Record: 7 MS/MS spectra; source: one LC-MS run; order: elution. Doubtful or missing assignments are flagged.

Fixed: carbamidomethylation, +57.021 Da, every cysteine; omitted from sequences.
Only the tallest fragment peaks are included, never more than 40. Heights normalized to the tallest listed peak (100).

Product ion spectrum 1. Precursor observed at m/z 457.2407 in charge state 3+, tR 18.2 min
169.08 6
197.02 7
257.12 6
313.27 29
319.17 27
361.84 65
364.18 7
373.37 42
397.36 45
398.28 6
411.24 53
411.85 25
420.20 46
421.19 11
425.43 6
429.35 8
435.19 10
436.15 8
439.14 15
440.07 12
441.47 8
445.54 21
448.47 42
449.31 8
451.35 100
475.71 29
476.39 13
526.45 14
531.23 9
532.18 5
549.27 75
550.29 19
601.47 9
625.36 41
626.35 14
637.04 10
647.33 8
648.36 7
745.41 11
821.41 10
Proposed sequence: PERLEPVETGSR
Chance of being right: 99%
Peaks accounted for:
m/z 319.17: y3
m/z 420.20: y4
m/z 549.27: y5
m/z 745.41: y7
m/z 373.37: y7 2+
m/z 637.04: y11 2+
m/z 625.36: b5
m/z 313.27: b5 2+
m/z 361.84: b6 2+
m/z 821.41: b7
m/z 411.24: b7 2+
m/z 475.71: b8 2+
m/z 526.45: b9 2+
m/z 531.23: y5-H2O
m/z 364.18: y7-H2O 2+
m/z 451.35: p-H2O 3+
m/z 421.19: y4 iso1
m/z 550.29: y5 iso1
m/z 626.35: b5 iso1

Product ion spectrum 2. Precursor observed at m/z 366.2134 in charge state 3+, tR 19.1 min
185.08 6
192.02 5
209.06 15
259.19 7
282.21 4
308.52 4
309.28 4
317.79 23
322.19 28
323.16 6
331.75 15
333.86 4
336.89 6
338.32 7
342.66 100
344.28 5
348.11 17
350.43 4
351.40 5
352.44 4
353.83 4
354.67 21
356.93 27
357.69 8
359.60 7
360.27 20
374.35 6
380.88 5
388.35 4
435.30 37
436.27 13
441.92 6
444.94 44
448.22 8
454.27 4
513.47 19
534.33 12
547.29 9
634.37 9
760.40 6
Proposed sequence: AHKPEVIFR
Chance of being right: 99%
Peaks accounted for:
m/z 322.19: y2
m/z 435.30: y3
m/z 534.33: y4
m/z 760.40: y6
m/z 380.88: y6 2+
m/z 444.94: y7 2+
m/z 513.47: y8 2+
m/z 342.66: y8 3+
m/z 209.06: b2
m/z 282.21: b5 2+
m/z 331.75: b6 2+
m/z 388.35: b7 2+
m/z 634.37: a6
m/z 360.27: p-H2O 3+
m/z 436.27: y3 iso1

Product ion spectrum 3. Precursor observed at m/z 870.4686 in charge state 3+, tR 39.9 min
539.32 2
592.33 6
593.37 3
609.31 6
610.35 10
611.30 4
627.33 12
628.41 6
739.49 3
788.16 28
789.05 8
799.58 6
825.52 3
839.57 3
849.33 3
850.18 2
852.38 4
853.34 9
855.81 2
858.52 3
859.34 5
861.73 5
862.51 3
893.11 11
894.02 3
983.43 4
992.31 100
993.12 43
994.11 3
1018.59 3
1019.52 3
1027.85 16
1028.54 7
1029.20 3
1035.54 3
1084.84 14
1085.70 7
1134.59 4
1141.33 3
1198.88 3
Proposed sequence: TLNLNAPTPIPPPITSHAGQEEALK
Chance of being right: 90%
Peaks accounted for:
m/z 739.49: y14 2+
m/z 788.16: y15 2+
m/z 893.11: y17 2+
m/z 992.31: y19 2+
m/z 1027.85: y20 2+
m/z 1084.84: y21 2+
m/z 1141.33: y22 2+
m/z 627.33: b6
m/z 825.52: b8
m/z 1035.54: b10
m/z 539.32: b5-NH3
m/z 609.31: b6-H2O
m/z 610.35: b6-NH3
m/z 611.30: b6-NH3 iso1
m/z 628.41: b6 iso1

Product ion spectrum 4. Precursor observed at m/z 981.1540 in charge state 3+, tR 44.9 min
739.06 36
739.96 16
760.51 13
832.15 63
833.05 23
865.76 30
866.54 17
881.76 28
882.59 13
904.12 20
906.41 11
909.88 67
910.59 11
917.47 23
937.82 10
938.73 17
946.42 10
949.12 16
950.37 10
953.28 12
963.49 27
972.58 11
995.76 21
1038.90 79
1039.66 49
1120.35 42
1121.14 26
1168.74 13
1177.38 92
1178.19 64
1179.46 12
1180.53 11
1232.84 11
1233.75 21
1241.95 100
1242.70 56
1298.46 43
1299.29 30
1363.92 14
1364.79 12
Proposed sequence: DVMLENYSNLVSVGYCAHKPEVIFR at M+1
Chance of being right: 75%
Runners-up: DVMLENYSN[Deamidated]LVSVGYCAHKPEVIFR, probability 10%
A deamidated peptide is hard to tell from a heavier isotope of the unmodified one.
Peaks accounted for for the first candidate:
m/z 760.51: y6
m/z 739.06: y12 2+
m/z 832.15: y14 2+
m/z 881.76: y15 2+
m/z 1038.90: y18 2+
m/z 1120.35: y19 2+
m/z 1177.38: y20 2+
m/z 1241.95: y21 2+
m/z 1298.46: y22 2+
m/z 1363.92: y23 2+
m/z 909.88: y23 3+
m/z 1179.46: b10
m/z 1180.53: b10 iso1

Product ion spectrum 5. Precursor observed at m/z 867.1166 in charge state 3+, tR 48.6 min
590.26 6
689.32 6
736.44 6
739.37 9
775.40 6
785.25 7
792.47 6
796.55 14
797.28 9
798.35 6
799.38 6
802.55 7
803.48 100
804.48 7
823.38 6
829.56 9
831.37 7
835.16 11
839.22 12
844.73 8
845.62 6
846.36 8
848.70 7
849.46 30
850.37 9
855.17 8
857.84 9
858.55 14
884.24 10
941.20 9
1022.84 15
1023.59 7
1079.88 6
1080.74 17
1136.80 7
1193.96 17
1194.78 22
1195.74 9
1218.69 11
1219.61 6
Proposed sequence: VLNLDYNPLGDHVAGM[Oxidation]LAVAVASSR at M+1
Chance of being right: 80%
Runners-up: TELPQAVAGRGNM[Oxidation]RAQQSAVRLTE, probability 5%; VLNLDYN[Deamidated]PLGDHVAGM[Oxidation]LAVAVASSR, probability 5%
Peaks accounted for for the first candidate:
m/z 590.26: y6
m/z 689.32: y7
m/z 884.24: y18 2+
m/z 941.20: y19 2+
m/z 1022.84: y20 2+
m/z 1136.80: y22 2+
m/z 1193.96: y23 2+

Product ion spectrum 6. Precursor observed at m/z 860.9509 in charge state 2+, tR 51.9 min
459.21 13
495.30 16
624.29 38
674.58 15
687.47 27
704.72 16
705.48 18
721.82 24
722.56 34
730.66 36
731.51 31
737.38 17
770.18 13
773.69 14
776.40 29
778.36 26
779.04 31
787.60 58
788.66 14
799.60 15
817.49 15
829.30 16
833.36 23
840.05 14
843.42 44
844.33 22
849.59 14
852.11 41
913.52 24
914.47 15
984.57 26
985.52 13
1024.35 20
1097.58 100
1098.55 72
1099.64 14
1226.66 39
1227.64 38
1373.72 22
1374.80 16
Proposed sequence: GPLQFRDVAIEFSLE
Chance of being right: 99%
Peaks accounted for:
m/z 495.30: y4
m/z 624.29: y5
m/z 737.38: y6
m/z 913.52: b8
m/z 984.57: b9
m/z 1097.58: b10
m/z 1226.66: b11
m/z 1373.72: b12
m/z 687.47: b12 2+
m/z 787.60: b14 2+
m/z 852.11: p-H2O 2+
m/z 914.47: b8 iso1
m/z 985.52: b9 iso1
m/z 1098.55: b10 iso1
m/z 1227.64: b11 iso1
m/z 1374.80: b12 iso1

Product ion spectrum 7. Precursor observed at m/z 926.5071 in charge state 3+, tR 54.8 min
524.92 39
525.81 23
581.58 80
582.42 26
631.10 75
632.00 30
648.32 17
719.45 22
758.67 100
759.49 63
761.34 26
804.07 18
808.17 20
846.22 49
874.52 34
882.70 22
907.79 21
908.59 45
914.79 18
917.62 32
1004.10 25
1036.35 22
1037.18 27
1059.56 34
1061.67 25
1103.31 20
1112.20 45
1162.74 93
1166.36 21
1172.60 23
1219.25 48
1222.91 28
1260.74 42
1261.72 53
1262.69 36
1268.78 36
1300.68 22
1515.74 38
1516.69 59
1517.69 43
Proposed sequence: M[Oxidation]PGARPLPLVLVPQNTLAWMQLDAK at M+2
Chance of being right: 30%
Runners-up: M[Oxidation]PGARPLPLVLVPQN[Deamidated]TLAWMQLDAK at M+1, probability 15%; M[Oxidation]PGARPLPLVLVPQNTLAWMQ[Deamidated]LDAK at M+1, probability 5%
A deamidated peptide is hard to tell from a heavier isotope of the unmodified one.
Peaks accounted for for the first candidate:
m/z 1515.74: y13
m/z 758.67: y13 2+
m/z 808.17: y14 2+
m/z 524.92: b10 2+
m/z 581.58: b11 2+
m/z 1260.74: b12
m/z 631.10: b12 2+
m/z 907.79: b17 2+
m/z 1036.35: b19 2+

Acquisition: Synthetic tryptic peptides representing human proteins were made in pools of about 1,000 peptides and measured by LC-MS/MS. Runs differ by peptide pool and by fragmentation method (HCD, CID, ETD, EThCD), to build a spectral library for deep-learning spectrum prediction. Sample details: run type: standard; material: synthetic tryptic peptide pool. The instrument in this experiment was Orbitrap Fusion ETD; ions were fragmented by CID. Fragment tolerance: 0.5 m/z. The peptides are synthetic standards.